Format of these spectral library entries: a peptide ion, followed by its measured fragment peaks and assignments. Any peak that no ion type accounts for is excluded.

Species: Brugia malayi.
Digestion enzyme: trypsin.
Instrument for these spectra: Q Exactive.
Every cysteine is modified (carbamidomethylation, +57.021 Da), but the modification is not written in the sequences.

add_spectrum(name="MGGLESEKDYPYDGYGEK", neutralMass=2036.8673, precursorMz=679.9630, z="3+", mass_to_charge=[102.055,104.053,129.102,130.086,136.075,147.112,161.074,187.071,189.068,217.081,228.133,246.090,258.144,333.174,376.149,464.705,553.261,668.284,775.830,831.350,840.353,925.404,928.401,953.917,954.417,1091.456,1092.460,1110.466], int=[23,100,92,23,79,34,11,10,33,9,13,33,12,23,14,18,28,20,17,19,19,12,50,38,52,10,10,13], annotation=["imm. E","imm. M","y1-H2O","y1-NH3","imm. Y","y1","a2","GE internal","b2","ES internal","GGL internal","b3","y2-H2O","y3","DYP internal","y8++","y5","y6","y13++","y7","y14++","y16++","y8","y17++","y17++ 13C","y9","b10-H2O","b10"])
Est. probability: 99%

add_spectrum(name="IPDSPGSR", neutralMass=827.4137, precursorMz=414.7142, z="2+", mass_to_charge=[112.087,127.087,155.081,157.097,158.092,167.081,175.119,183.149,185.092,208.616,211.144,213.087,224.103,242.114,243.127,245.124,300.119,302.146,319.172,349.166,358.172,399.198,485.246,486.230,503.257,600.273,618.283,715.336], int=[4,6,5,4,6,3,15,6,20,4,4,32,3,6,2,4,11,4,7,10,100,15,5,3,69,7,54,37], annotation=["imm. R-NH3","PG-CO internal","PG internal","SP-CO internal","y1-NH3","SP-H2O internal","y1","a2","SP internal","y4++","b2","PD internal","SPG-H2O internal","SPG internal","y5-H2O++","y2-NH3","PDS internal","y3-NH3","y3","y7-H2O++","y7++","y4-NH3","y5-H2O","y5-NH3","y5","y6-H2O","y6","y7"])
Est. probability: 99%

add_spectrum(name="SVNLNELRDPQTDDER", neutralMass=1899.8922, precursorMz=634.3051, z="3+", mass_to_charge=[102.055,112.087,158.092,159.112,175.118,187.107,200.138,213.085,226.118,228.133,287.133,301.149,304.160,419.187,566.253,622.796,744.336,800.878,849.388,857.899,860.372], int=[6,10,8,100,27,24,15,5,6,8,8,14,53,5,6,20,42,18,13,62,23], annotation=["imm. E","imm. R-NH3","y1-NH3","a2","y1","b2","NL-CO internal","DP internal","PQ internal","NL internal","y2-NH3","b3","y2","y3","y9++","y10++","y12++","y13++","y14-NH3++","y14++","y7"])
Est. probability: 99%